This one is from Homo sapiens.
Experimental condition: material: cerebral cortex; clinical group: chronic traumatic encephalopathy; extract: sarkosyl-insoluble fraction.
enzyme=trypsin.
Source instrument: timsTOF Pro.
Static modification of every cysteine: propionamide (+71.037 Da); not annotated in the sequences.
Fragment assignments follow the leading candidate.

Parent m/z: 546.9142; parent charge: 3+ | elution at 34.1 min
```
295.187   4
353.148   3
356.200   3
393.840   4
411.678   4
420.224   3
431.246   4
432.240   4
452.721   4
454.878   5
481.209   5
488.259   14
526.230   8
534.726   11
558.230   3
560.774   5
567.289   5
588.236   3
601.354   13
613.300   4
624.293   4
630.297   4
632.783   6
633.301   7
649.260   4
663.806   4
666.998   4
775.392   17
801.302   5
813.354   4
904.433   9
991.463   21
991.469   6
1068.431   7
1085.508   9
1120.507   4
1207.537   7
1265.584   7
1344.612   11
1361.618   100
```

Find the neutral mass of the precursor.
Applying (m/z − 1.00728) × 3 yields 1637.721 Da.

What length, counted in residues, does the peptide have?
Its length is 14 residues.

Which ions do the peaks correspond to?
431.25  y_3 +HFK
488.26  y_4 +G
601.35  y_5 +I
775.39  y_6 +C
904.43  y_7 +E
452.72  y_7^2
991.47  y_8 +S
1120.51  y_9 +E
1207.54  y_10 +S
632.78  y_11^2 +G
1361.62  y_12 +P

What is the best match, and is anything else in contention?
YNPGSESECIGHFK
Confidence: 99%

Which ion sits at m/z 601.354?
For m/z 601.354, the assignment is y_5: the last 5 residues (IGHFK), charge 1+.

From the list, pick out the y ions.
y3, y4, y5, y6, y7, y8, y9, y10, y11 and y12.